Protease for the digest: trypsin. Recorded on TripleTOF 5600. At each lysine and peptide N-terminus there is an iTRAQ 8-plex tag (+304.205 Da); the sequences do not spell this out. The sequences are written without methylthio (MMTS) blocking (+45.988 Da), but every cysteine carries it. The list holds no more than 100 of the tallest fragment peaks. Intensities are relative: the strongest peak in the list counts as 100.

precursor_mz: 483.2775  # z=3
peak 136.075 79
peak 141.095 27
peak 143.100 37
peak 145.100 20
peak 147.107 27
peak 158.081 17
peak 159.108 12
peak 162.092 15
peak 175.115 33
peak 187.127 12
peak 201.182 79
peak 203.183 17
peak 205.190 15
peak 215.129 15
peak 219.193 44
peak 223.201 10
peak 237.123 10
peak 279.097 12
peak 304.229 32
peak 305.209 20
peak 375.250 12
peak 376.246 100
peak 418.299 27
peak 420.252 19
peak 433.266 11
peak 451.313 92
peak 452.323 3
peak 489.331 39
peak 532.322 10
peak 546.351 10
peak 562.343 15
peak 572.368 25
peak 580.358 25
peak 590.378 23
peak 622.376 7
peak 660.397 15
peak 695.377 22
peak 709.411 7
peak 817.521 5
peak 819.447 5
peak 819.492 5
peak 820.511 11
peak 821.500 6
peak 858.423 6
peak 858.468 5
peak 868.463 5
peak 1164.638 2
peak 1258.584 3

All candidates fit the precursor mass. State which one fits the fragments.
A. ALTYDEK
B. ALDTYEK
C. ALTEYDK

(A)

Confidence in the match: 0.99
Ions assigned:
| m/z | ion |
|---|---|
| 136.075 | imm. Y |
| 279.097 | YD internal |
| 305.209 | cleaved tag |
| 376.246 | b1 |
| 451.313 | y1 |
| 489.331 | b2 |
| 562.343 | y2-H2O |
| 572.368 | b3-H2O |
| 580.358 | y2 |
| 590.378 | b3 |
| 695.377 | y3 |
| 868.463 | b5 |